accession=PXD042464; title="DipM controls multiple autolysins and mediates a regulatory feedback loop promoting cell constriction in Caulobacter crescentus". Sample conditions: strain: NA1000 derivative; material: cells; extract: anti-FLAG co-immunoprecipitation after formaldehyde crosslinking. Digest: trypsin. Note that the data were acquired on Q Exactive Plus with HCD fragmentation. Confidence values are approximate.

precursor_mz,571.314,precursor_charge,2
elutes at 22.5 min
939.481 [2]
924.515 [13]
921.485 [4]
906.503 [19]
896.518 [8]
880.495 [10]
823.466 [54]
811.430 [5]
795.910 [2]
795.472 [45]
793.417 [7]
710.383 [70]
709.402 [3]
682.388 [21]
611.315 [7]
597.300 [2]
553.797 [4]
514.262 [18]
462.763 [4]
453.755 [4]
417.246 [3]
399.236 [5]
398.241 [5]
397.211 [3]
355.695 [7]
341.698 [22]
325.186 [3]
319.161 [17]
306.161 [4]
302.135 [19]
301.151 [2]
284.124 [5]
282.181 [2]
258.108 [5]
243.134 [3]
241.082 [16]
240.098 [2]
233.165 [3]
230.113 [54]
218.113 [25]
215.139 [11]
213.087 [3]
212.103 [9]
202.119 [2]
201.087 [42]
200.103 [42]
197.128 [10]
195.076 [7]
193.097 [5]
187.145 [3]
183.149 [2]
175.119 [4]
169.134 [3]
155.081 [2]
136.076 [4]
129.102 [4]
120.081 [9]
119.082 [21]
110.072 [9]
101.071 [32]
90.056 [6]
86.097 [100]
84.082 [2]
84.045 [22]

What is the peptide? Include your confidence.
LERDPVITQA (99%)

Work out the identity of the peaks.
90.056,y1 +A
218.113,y2 +Q
319.161,y3 +T
243.134,b2 +LE
399.236,b3 +R
514.262,b4 +D
611.315,b5 +P
306.161,b5^2
710.383,b6 +V
355.695,b6^2
823.466,b7 +I
924.515,b8 +T
462.763,b8^2
200.103,y2-18
201.087,y2-17
301.151,y3-18
302.135,y3-17
906.503,b8-18
453.755,b8-18^2
215.139,a2
682.388,a6
795.472,a7
896.518,a8
169.134,internal PV-28
197.128,internal PV
202.119,internal TQ-28
212.103,internal TQ-18
213.087,internal DP
230.113,internal TQ
84.045,imm. E-18
86.097,imm. L/I
101.071,imm. Q

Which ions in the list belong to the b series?
b2, b3, b4, b5, b6, b7 and b8.